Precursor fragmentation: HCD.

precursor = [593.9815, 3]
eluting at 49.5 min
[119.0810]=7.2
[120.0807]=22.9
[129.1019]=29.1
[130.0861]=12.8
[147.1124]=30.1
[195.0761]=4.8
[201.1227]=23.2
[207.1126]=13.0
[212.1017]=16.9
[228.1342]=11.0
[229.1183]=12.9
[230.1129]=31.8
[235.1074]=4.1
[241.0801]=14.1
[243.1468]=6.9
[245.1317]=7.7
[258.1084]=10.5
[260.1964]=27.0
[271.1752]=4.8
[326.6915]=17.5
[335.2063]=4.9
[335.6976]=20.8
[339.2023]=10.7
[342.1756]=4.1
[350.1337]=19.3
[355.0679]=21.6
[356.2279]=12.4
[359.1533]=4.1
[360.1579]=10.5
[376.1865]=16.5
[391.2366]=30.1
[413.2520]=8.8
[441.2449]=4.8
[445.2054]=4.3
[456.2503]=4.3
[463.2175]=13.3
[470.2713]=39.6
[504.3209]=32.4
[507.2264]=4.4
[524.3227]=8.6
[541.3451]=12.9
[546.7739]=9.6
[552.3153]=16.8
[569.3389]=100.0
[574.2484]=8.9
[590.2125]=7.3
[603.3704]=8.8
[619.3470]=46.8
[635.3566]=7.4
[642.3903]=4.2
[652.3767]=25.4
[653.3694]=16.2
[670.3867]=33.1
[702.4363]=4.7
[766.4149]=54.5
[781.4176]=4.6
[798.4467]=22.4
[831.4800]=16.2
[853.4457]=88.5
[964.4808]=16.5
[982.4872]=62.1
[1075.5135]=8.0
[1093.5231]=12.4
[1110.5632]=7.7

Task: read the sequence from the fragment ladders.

Precursor neutral mass is 1778.923 Da (m/z 593.9815, charge state 3+).

Reading from the C-terminal end, the y series starts at water plus a proton (19.018):
y1 147.1124: +128.0946 = K
y2 260.1964: +113.0840 = L/I
y3 391.2366: +131.0402 = M
y4 504.3209: +113.0843 = L/I
y5 619.3470: +115.0261 = D
y6 766.4149: +147.0679 = F
y7 853.4457: +87.0308 = S
y8 982.4872: +129.0415 = E
Beyond the last y ion, up to the whole peptide (MH+): 797.44 = unidentified residues

b-ion series, N-terminus onward, starting at 1.007 (a proton):
b2 243.1468: +242.1395 = a mass that would fit E + L/I, or K + N
b3 356.2279: +113.0811 = L/I
b4 413.2520: +57.0241 = G
b5 470.2713: +57.0193 = G
b6 569.3389: +99.0676 = V
b7 670.3867: +101.0478 = T
b8 798.4467: +128.0600 = Q

Putting the steps together: {242.1395}LGGVTQESFDLMLK. This is not a full sequence. I and L are not distinguished.

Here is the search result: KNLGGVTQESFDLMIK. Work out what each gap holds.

KN weighs 242.138, for the gap of 242.1395.
Calculated mass 1778.924 Da; observed 1778.923 Da.

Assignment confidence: 0.99
Peaks accounted for: 120.0807 -> Imm-F | 129.1019 -> y1-H2O | 130.0861 -> y1-NH3 | 147.1124 -> y1 | 201.1227 -> internal VT | 207.1126 -> internal SF-CO | 212.1017 -> internal TQ-H2O | 228.1342 -> internal NL | 229.1183 -> internal DL | 230.1129 -> internal TQ | 235.1074 -> internal SF | 243.1468 -> b2 | 245.1317 -> internal LM | 258.1084 -> internal QE | 260.1964 -> y2 | 326.6915 -> b7-H2O^2 | 335.6976 -> b7^2 | 339.2023 -> b3-NH3 | 342.1756 -> internal NLGG | 350.1337 -> internal SFD | 356.2279 -> b3 | 359.1533 -> internal TQE | 360.1579 -> internal DLM | 376.1865 -> internal FDL | 391.2366 -> y3 | 413.2520 -> b4 | 463.2175 -> internal SFDL | 470.2713 -> b5 | 504.3209 -> y4 | 507.2264 -> internal FDLM | 541.3451 -> a6 | 546.7739 -> y9-H2O^2 | 552.3153 -> b6-NH3 | 569.3389 -> b6 | 619.3470 -> y5 | 642.3903 -> a7 | 652.3767 -> b7-H2O | 670.3867 -> b7 | 766.4149 -> y6 | 781.4176 -> b8-NH3 | 798.4467 -> b8 | 853.4457 -> y7 | 964.4808 -> y8-H2O | 982.4872 -> y8 | 1093.5231 -> y9-NH3